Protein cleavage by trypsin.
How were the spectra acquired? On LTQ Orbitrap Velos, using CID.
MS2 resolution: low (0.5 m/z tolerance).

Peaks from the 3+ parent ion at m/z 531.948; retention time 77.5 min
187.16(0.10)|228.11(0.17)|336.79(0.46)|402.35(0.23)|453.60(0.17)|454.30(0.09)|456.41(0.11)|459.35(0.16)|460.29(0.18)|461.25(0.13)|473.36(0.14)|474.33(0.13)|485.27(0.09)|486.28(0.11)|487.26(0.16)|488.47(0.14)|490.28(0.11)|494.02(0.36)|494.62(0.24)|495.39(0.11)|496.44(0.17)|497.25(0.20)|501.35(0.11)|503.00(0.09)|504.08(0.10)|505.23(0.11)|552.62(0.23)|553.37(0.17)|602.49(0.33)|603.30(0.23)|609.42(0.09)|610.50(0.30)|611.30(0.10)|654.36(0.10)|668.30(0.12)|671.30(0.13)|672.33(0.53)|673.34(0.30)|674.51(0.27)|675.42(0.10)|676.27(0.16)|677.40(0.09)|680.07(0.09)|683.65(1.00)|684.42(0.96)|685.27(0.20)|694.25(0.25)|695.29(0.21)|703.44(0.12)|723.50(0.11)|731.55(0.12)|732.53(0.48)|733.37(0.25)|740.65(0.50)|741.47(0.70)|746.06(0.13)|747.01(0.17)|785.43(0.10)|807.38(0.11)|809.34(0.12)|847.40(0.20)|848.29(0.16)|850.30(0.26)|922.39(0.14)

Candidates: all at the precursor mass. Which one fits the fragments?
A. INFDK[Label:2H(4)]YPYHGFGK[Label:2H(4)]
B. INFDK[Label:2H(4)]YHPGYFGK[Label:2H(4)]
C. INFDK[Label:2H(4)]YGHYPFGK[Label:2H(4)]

Option B.

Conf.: secure, 99%
Peak annotations: 672.33 [y6] | 336.79 [y6^2] | 809.34 [y7] | 610.50 [y10^2] | 683.65 [y11^2] | 740.65 [y12^2] | 228.11 [b2] | 490.28 [b4] | 785.43 [b6] | 922.39 [b7] | 501.35 [b8-18^2 or y4-17] | 673.34 [y6 13C]